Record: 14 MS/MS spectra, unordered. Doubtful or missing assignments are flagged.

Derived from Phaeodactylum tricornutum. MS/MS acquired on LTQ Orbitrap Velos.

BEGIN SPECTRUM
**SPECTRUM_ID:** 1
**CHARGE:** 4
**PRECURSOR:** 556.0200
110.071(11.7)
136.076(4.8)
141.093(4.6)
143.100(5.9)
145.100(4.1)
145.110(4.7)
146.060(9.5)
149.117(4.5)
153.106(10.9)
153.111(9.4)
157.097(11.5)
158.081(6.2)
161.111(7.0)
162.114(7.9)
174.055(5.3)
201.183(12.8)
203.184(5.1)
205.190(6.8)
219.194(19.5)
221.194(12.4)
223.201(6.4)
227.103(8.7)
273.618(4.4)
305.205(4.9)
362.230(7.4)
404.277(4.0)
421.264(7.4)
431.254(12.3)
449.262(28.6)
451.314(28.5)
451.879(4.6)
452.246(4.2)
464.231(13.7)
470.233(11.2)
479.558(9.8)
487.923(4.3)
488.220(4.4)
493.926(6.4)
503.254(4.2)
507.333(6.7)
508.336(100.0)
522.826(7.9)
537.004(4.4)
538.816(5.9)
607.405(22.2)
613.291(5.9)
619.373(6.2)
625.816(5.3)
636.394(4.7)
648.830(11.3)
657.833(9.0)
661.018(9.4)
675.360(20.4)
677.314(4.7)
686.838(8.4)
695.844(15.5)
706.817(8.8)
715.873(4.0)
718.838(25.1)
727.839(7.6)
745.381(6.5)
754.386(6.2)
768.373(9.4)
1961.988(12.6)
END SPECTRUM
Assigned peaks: no assignments
ID: none found

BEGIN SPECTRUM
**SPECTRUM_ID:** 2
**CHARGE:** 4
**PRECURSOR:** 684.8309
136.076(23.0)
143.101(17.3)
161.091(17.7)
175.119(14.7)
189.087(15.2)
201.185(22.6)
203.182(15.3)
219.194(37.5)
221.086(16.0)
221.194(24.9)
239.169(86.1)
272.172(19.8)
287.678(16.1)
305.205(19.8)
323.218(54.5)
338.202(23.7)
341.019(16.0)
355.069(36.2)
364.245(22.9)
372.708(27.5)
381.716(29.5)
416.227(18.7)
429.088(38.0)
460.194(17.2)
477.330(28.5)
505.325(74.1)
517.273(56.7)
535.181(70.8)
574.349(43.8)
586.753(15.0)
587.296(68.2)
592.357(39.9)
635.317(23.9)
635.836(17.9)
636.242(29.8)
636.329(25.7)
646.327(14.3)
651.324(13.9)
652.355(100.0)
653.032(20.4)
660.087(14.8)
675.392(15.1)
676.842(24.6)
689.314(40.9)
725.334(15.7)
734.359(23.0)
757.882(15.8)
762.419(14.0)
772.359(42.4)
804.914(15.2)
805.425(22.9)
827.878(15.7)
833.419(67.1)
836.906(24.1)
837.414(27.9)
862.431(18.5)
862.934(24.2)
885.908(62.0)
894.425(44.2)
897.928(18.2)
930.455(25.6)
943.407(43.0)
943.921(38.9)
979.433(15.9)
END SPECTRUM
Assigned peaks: y1 +R (175.119) | y2 +P (272.172) | y4 +GS (416.227) | y5 +T (517.273) | y7 +GD (689.314) | y10^2 +K(itraq8)M(ox)T(ph) (725.334) | y13^2 +GTY (885.908) | y14^2 +D (943.407) | b2 +(itraq8)-SI (505.325) | b3 +S (592.357) | y8-H3PO4 (772.359) | y9-H3PO4^2 (460.194) | y11-H3PO4^2 (757.882) | y13-H3PO4^2 (836.906) | y14-H3PO4^2 (894.425) | b3-H2O (574.349) | b4-H2O (675.392) | b5-H2O (762.419) | a1 (364.245) | a2 (477.330) | imm(Y) (136.076) | y13-H3PO4^2 13C (837.414) | y14^2 13C (943.921)
ID: (itraq8)-SISTSADGTYK(itraq8)M(ox)T(ph)GDTGSPR
Reliability: fairly confident
Modifications: an iTRAQ 8-plex tag on the N-terminus, an iTRAQ 8-plex tag on K11, oxidation on M12 and phosphorylation on T13
Calculated mass: 2735.2935 Da
Mass error: +0.4 ppm

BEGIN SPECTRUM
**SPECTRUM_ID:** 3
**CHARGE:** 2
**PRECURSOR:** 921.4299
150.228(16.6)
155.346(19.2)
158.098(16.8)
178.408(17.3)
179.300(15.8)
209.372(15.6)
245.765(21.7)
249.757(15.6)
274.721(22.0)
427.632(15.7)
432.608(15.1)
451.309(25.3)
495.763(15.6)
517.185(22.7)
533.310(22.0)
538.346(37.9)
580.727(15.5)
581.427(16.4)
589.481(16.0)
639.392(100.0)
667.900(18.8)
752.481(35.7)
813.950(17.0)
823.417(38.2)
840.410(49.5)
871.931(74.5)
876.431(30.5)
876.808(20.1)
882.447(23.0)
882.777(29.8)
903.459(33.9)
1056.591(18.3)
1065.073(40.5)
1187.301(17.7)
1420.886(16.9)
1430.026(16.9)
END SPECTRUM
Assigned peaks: y1 +K(itraq8) (451.309) | y2 +S (538.346) | y3 +T (639.392) | y4 +L (752.481)
ID: (itraq8)-EM(ox)Y(ph)VS(ph)LTSK(itraq8)
Reliability: confident
Modifications: an iTRAQ 8-plex tag on the N-terminus, oxidation on M2, phosphorylation on Y3, phosphorylation on S5 and an iTRAQ 8-plex tag on K9
Calculated mass: 1840.8544 Da
Mass error: -5.0 ppm

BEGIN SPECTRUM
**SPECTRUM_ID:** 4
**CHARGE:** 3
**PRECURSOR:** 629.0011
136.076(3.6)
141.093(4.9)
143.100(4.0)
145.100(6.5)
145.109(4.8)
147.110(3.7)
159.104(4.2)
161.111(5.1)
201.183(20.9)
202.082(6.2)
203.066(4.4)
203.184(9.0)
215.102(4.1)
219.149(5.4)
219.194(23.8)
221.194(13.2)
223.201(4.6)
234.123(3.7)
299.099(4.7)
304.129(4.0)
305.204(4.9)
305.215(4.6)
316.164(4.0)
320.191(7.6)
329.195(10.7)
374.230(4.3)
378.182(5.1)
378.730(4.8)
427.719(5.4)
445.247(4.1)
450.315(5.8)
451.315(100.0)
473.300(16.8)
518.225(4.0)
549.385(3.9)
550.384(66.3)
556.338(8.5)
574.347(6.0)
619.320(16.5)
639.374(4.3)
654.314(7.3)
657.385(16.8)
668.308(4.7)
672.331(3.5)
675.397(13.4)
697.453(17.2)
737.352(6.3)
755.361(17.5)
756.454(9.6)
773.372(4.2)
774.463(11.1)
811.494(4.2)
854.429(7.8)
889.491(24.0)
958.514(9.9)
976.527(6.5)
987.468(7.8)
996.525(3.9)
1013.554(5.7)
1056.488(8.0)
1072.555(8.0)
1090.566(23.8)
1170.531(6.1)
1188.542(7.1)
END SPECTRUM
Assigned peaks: y1 +K(itraq8) (451.315) | y2 +V (550.384) | y3 +F (697.453) | y4 +N (811.494) | y6 +DS (1013.554) | b3 +(itraq8)-S(ph)VT (672.331) | b4 +T (773.372) | b6 +VD (987.468) | b8 +SN (1188.542) | y6-NH3 (996.525) | b2-H3PO4 (473.300) | b3-H3PO4 (574.347) | b3-H2O (654.314) | b4-H3PO4 (675.397) | b4-H2O (755.361) | b5-H3PO4 (774.463) | b5-H2O (854.429) | b6-H3PO4 (889.491) | b7-H3PO4 (976.527) | b7-H2O (1056.488) | b8-H3PO4 (1090.566) | b8-H2O (1170.531) | internal SN (202.082) | internal DS (203.066) | internal VD (215.102) | intact tag (305.215)
ID: (itraq8)-S(ph)VTTVDSNFVK(itraq8)
Reliability: confident
Modifications: an iTRAQ 8-plex tag on the N-terminus, phosphorylation on S1 and an iTRAQ 8-plex tag on K11
Calculated mass: 1883.9855 Da
Mass error: -2.1 ppm

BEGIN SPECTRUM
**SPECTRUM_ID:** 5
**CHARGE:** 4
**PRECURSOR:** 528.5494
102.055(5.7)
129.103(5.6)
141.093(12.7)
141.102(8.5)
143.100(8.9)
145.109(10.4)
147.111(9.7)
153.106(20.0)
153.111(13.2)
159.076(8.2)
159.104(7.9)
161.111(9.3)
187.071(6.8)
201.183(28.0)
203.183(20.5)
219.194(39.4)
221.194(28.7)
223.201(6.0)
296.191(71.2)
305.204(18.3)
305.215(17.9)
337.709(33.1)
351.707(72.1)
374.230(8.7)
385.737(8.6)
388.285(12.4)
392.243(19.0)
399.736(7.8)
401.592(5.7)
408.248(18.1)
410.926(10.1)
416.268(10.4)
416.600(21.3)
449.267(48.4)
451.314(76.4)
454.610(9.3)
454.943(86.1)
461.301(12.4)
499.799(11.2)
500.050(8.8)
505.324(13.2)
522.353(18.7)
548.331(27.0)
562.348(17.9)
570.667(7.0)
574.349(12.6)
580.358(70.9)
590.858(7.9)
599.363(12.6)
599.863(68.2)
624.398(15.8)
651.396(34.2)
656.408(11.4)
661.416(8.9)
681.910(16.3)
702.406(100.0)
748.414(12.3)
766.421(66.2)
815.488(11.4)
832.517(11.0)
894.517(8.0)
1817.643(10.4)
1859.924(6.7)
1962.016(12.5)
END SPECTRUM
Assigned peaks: y1 +K(itraq8) (451.314) | y2 +E (580.358) | y3 +A (651.396) | y4 +D (766.421) | y5^2 +K(itraq8) (599.863) | y6^2 +L (656.408) | b1 +(itraq8)-S (392.243) | b2 +L (505.324) | y2-H2O (562.348) | y4-H2O (748.414) | y5-H2O^2 (590.858) | b3-H3PO4 (574.349) | b4-H3PO4 (702.406) | b5-H3PO4 (815.488) | b6-H3PO4^2 (624.398) | b7-H3PO4^2 (681.910) | internal LK(itraq8)D (661.416) | imm(E) (102.055) | intact tag (305.215)
ID: (itraq8)-SLS(ph)QLK(itraq8)DAEK(itraq8)
Reliability: confident
Modifications: an iTRAQ 8-plex tag on the N-terminus, phosphorylation on S3, an iTRAQ 8-plex tag on K6 and an iTRAQ 8-plex tag on K10
Calculated mass: 2110.1803 Da
Mass error: -5.6 ppm

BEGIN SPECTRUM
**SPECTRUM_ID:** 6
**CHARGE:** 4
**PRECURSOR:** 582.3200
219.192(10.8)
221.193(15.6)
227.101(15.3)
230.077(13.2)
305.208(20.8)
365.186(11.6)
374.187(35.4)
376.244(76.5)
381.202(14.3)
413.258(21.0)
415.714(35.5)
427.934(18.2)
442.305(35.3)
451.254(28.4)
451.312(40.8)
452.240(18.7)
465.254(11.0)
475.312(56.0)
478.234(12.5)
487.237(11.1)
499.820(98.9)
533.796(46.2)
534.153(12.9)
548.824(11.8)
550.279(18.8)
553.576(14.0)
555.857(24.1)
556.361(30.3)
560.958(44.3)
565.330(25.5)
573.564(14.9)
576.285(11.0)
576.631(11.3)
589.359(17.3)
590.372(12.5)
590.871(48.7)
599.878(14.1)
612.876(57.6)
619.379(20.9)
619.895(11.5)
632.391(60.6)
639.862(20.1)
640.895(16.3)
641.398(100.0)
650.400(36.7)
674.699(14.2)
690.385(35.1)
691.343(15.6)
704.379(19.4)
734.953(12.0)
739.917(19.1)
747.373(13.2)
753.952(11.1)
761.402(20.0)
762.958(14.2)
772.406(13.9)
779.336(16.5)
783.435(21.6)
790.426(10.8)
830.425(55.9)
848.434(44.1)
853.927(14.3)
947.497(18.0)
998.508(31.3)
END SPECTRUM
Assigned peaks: y1 +K(itraq8) (451.312) | y2^2 +K(itraq8) (442.305) | y3^2 +D (499.820) | y4^2 +I (556.361) | y5^2 +S(ph) (639.862) | y6^2 +T (690.385) | y7^2 +V (739.917) | y8^2 +S (783.435) | b1 +(itraq8)-A (376.244) | b2 +V (475.312) | b3 +N (589.359) | b4 +D (704.379) | b5 +G (761.402) | b6 +S (848.434) | b7 +V (947.497) | y5-H3PO4^2 (590.871) | y6-H3PO4^2 (641.398) | y9-H3PO4^2 (762.958) | b6-H2O (830.425) | internal ND (230.077) | intact tag (305.208) | b3 13C (590.372)
ID: (itraq8)-AVNDGSVTS(ph)IDK(itraq8)K(itraq8)
Reliability: fairly confident
Runners-up: (itraq8)-AVNDGSVT(ph)SIDK(itraq8)K(itraq8) [doubtful]
Modifications: an iTRAQ 8-plex tag on the N-terminus, phosphorylation on S9, an iTRAQ 8-plex tag on K12 and an iTRAQ 8-plex tag on K13
Calculated mass: 2325.2709 Da
Mass error: -8.6 ppm

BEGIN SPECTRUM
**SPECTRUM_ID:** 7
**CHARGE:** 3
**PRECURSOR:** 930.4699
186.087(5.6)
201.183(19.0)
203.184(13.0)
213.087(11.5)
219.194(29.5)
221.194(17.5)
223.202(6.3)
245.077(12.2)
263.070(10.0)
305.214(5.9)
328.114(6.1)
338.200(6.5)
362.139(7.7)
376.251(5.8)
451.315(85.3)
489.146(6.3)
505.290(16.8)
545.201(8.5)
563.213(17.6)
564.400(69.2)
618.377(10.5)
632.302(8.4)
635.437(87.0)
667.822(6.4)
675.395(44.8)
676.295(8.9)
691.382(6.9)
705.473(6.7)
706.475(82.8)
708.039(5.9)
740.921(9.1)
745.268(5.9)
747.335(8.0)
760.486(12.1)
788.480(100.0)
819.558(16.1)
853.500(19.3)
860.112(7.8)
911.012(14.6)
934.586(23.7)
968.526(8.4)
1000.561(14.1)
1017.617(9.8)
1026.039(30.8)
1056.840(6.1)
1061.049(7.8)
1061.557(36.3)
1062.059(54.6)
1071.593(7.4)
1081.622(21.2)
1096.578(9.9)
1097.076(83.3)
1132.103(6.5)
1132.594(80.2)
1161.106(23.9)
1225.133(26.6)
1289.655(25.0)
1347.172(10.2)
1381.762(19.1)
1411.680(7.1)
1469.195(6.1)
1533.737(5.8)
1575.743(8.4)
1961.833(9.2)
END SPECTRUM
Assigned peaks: no assignments
ID: no peptide assigned

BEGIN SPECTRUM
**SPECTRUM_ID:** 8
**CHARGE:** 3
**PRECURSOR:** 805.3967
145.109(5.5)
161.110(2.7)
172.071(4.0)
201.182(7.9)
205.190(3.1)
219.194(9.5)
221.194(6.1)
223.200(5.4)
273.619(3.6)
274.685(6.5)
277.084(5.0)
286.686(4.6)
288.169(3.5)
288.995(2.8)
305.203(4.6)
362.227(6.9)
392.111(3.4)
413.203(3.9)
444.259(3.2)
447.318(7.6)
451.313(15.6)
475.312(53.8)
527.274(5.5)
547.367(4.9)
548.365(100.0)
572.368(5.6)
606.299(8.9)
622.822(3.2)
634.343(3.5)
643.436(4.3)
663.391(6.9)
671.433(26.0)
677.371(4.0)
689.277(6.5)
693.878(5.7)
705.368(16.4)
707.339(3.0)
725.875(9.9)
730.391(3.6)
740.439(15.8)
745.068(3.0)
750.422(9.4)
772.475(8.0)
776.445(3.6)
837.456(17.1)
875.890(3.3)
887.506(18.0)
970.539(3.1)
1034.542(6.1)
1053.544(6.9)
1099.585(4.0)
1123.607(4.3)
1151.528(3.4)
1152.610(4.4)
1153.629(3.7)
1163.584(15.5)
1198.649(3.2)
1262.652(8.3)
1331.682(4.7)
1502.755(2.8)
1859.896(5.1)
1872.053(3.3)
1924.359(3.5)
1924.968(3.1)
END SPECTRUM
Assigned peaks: y1 +K(itraq8) (451.313) | y2 +P (548.365) | y2^2 (274.685) | y3 +D (663.391) | y4 +S (750.422) | y5 +S (837.456) | y7 +S(ph)F (1151.528) | b1 +(itraq8)-G (362.227) | b2 +L (475.312) | b3 +P (572.368) | b4 +V (671.433) | b5 +T (772.475) | b6 +D (887.506) | b7 +M(ox) (1034.542) | b8 +E (1163.584) | b9 +V (1262.652) | y7-H3PO4 (1053.544) | y7-H3PO4^2 (527.274) | y8-H3PO4 (1152.610) | b7-CH4SO (970.539) | b8-CH4SO (1099.585) | b9-CH4SO (1198.649) | b10-H3PO4 (1331.682) | a2 (447.318) | a4 (643.436) | internal M(ox)E (277.084) | internal DM(ox)E (392.111) | internal PVTD (413.203) | internal PVTDM(ox)E (689.277) | y8-H3PO4 13C (1153.629)
ID: (itraq8)-GLPVTDM(ox)EVS(ph)FSSDPK(itraq8) at M+1
Reliability: fairly confident
Modifications: an iTRAQ 8-plex tag on the N-terminus, oxidation on M7, phosphorylation on S10 and an iTRAQ 8-plex tag on K16
Calculated mass: 2412.1745 Da

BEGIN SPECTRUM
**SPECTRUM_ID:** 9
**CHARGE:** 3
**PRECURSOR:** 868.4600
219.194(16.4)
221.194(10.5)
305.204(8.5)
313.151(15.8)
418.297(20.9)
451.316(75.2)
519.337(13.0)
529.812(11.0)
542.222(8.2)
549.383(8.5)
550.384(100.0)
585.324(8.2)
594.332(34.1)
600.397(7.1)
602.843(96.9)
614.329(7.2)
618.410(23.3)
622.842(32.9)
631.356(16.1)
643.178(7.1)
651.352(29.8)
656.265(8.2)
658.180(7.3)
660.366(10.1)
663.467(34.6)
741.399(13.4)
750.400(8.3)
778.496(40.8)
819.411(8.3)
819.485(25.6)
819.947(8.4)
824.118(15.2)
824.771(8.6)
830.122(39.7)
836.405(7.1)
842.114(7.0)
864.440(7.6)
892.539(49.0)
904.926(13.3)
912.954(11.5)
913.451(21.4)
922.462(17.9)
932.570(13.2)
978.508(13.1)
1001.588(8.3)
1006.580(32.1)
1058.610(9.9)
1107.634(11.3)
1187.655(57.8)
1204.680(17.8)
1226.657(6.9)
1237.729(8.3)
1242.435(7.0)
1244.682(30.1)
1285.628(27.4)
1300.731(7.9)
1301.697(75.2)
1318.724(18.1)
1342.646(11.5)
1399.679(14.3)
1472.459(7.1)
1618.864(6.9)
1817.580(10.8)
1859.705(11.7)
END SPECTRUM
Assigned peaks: y1 +K(itraq8) (451.316) | y2 +V (550.384) | y3 +I (663.467) | y4 +D (778.496) | y5 +N (892.539) | y6 +N (1006.580) | y7 +T (1107.634) | y8 +P (1204.680) | y8^2 (602.843) | y9^2 +G (631.356) | y10 +G (1318.724) | y13^2 +S(ph)GE (836.405) | b1 +(itraq8)-L (418.297) | b2 +T (519.337) | b3 +V (618.410) | b5 +SN (819.485) | b6 +L (932.570) | b9 +S(ph)GE (1285.628) | b10 +G (1342.646) | b11 +G (1399.679) | y8-NH3^2 (594.332) | y9-NH3^2 (622.842) | y10-NH3^2 (651.352) | b3-H2O (600.397) | b7-H3PO4 (1001.588) | b8-H3PO4 (1058.610) | b9-H3PO4 (1187.655) | b10-H3PO4 (1244.682) | b11-H3PO4 (1301.697) | internal PTN (313.151) | internal PTNND (542.222)
ID: (itraq8)-LTVSNLS(ph)GEGGPTNNDIVK(itraq8)
Reliability: confident
Modifications: an iTRAQ 8-plex tag on the N-terminus, phosphorylation on S7 and an iTRAQ 8-plex tag on K19
Calculated mass: 2602.3465 Da
Mass error: +4.5 ppm

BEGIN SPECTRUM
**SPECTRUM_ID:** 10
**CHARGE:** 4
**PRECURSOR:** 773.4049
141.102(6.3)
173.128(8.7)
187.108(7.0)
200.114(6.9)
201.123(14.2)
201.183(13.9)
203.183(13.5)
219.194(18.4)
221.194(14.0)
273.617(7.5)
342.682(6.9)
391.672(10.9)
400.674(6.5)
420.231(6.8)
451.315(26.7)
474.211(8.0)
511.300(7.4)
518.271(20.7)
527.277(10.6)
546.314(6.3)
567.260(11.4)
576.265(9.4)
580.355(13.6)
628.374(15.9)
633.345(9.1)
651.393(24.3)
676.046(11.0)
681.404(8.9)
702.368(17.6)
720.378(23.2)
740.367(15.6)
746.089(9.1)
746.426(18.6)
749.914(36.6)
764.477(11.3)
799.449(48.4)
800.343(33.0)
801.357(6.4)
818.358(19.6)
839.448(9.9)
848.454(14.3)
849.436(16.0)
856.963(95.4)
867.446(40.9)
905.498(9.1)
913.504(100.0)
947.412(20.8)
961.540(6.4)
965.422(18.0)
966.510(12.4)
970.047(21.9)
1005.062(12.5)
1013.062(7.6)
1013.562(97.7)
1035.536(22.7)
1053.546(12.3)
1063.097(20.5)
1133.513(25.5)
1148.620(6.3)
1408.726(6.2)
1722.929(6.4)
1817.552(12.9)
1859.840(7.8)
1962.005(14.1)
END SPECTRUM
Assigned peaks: no assignments
ID: not identified

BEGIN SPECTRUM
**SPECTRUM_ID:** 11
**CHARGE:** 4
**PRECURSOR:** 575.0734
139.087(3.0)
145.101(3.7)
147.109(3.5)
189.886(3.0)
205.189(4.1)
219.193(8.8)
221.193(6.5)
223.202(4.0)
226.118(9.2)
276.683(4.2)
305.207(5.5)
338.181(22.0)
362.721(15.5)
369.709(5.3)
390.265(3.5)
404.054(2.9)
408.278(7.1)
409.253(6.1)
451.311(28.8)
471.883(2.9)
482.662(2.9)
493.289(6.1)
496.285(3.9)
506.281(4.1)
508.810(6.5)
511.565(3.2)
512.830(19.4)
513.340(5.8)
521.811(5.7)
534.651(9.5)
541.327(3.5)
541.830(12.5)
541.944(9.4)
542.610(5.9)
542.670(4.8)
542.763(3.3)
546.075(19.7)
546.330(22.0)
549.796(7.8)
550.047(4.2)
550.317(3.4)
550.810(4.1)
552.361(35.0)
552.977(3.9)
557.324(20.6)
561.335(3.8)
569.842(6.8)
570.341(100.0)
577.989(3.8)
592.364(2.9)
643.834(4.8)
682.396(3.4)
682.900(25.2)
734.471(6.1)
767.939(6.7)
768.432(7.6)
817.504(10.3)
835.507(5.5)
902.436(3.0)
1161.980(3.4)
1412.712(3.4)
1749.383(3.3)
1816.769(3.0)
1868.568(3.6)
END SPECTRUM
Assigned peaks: y1 +K(itraq8) (451.311) | y2 +T (552.361) | y2^2 (276.683) | b2 +(itraq8)-TS (493.289) | b3 +V (592.364) | b4^2 +K(itraq8) (512.830) | b5^2 +D (570.341) | b7^2 +PQ (682.900) | y4-H3PO4 (734.471) | y5-H3PO4 (835.507) | b5-H2O^2 (561.335) | b9-H3PO4^2 (767.939) | internal PQ (226.118) | intact tag (305.207) | b4^2 13C (513.340) | b9-H3PO4^2 13C (768.432)
ID: (itraq8)-TSVK(itraq8)DPQTS(ph)LTK(itraq8)
Reliability: fairly confident
Runners-up: (itraq8)-TSVK(itraq8)DPQT(ph)SLTK(itraq8) [doubtful]
Modifications: an iTRAQ 8-plex tag on the N-terminus, an iTRAQ 8-plex tag on K4, phosphorylation on S9 and an iTRAQ 8-plex tag on K12
Calculated mass: 2296.2808 Da
Mass error: -7.1 ppm

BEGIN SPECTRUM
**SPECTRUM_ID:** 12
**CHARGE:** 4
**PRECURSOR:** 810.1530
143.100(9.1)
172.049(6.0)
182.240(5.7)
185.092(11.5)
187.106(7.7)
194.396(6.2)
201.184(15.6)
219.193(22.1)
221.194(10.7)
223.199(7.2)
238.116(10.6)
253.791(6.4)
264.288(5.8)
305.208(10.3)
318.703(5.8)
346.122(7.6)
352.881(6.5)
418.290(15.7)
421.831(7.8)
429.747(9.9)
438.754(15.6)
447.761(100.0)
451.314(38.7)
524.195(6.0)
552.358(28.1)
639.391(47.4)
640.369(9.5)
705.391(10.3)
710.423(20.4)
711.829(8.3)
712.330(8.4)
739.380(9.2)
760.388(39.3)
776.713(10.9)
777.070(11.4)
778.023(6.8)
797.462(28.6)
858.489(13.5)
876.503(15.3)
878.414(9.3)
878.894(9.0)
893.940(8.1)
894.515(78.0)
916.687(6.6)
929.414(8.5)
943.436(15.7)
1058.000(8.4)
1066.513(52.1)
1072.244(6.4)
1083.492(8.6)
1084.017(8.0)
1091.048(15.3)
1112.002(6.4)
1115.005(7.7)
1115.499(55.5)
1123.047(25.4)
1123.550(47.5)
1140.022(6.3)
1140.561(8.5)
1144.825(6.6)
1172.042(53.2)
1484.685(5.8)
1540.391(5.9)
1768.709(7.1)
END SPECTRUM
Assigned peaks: no assignments
ID: none found

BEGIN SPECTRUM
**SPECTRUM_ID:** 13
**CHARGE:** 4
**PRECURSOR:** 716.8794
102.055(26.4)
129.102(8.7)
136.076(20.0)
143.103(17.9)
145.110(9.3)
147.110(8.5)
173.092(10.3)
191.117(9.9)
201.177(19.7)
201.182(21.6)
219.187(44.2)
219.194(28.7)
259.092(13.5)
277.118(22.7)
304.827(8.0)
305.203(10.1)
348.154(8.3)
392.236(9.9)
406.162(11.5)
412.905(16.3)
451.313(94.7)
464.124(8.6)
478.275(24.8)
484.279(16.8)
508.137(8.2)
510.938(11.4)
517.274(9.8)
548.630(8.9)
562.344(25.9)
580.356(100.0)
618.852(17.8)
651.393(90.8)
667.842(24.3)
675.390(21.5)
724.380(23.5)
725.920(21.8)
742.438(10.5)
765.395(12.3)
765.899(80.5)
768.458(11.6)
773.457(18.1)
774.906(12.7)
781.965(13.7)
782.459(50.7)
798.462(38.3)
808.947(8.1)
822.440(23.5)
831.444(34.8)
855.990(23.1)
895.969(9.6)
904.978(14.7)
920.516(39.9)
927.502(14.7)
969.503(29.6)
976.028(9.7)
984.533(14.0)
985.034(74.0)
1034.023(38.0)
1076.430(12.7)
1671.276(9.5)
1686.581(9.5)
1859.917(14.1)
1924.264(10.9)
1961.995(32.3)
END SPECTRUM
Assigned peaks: y1 +K(itraq8) (451.313) | y2 +E (580.356) | y3 +A (651.393) | y4 +F (798.462) | y5 +E (927.502) | b1 +(itraq8)-S (392.236) | b6^2 (667.842) | b7^2 +L (724.380) | b8^2 +T (774.906) | b9^2 +L (831.444) | b10^2 +F (904.978) | b11^2 +E (969.503) | b12^2 +E (1034.023) | y2-H2O (562.344) | b6-H3PO4^2 (618.852) | b7-H3PO4^2 (675.390) | b8-H3PO4^2 (725.920) | b9-H3PO4^2 (782.459) | b9-H2O^2 (822.440) | b10-H3PO4^2 (855.990) | b10-H2O^2 (895.969) | b11-H3PO4^2 (920.516) | b12-H3PO4^2 (985.034) | internal EE (259.092) | internal FE (277.118) | internal EFA (348.154) | internal FEE (406.162) | imm(E) (102.055)
ID: (itraq8)-SVS(ph)EK(itraq8)DLTLFEEFAEK(itraq8)
Reliability: leaning
Runners-up: (itraq8)-S(ph)VSEK(itraq8)DLTLFEEFAEK(itraq8) [doubtful]

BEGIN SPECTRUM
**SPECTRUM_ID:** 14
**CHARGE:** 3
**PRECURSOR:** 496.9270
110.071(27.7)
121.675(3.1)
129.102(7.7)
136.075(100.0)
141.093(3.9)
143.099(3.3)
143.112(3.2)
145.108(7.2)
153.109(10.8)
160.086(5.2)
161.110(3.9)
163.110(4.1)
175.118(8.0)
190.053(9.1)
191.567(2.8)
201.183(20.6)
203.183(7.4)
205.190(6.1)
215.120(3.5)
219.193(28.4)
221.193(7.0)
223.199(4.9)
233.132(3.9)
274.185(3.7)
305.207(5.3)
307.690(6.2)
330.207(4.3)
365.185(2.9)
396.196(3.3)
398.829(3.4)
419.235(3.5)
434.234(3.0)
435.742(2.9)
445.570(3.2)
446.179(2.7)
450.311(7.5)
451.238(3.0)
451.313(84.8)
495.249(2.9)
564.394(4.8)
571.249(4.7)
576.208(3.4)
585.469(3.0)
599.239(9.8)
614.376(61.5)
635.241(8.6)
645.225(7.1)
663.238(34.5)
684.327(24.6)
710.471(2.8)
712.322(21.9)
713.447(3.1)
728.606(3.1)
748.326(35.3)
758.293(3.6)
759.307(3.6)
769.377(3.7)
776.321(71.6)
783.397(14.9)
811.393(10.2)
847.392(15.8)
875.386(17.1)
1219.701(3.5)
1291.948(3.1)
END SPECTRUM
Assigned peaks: no assignments
ID: unidentified